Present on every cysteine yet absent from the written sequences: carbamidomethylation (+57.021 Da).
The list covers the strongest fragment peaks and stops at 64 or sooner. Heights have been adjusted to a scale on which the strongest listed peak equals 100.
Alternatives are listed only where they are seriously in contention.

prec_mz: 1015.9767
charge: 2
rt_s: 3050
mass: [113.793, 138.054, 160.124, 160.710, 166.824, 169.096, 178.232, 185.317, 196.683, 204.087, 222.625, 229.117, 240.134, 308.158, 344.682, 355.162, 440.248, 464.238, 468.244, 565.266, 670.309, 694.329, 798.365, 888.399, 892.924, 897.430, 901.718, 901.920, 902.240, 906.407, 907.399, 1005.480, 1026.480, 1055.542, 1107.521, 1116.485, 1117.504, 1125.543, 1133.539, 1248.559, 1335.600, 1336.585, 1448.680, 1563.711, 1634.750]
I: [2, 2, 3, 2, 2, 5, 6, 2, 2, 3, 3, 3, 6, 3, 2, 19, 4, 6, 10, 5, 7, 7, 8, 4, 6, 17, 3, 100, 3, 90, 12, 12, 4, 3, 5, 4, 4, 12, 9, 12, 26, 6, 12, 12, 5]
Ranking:
- EVPAADLSDQVPDTESETK (99%)
Modified residues: none; Intensity explained: 77%; Cleavages seen: 11 of 18; Source protein: Complement C3 (C3, Q2UVX4); Residues: 960-978; Species: Bos taurus; Observed mass: 2029.939 Da
Assigned peaks:
- 464.238: y4
- 694.329: y6
- 906.407: y8
- 1005.480: y9
- 1133.539: y10
- 1248.559: y11
- 1335.600: y12
- 1448.680: y13
- 1563.711: y14
- 1634.750: y15
- 901.920: y17^2
- 229.117: b2
- 468.244: b5
- 1026.480: b10
- 1125.543: b11
- 888.399: y8-18
- 892.924: y17-18^2
- 308.158: b3-18
- 565.266: b6-18
- 240.134: internal PAA
- 355.162: internal PAAD

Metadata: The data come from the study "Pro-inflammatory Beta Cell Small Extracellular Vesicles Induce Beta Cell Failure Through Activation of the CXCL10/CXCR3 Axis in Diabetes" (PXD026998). Sampled organism(s): Mus musculus. Sample conditions: strain: MIN6; material: small extracellular vesicles from beta cells. Cleavage enzyme: trypsin. MS2 spectra: HCD, acquired on Orbitrap Fusion Lumos.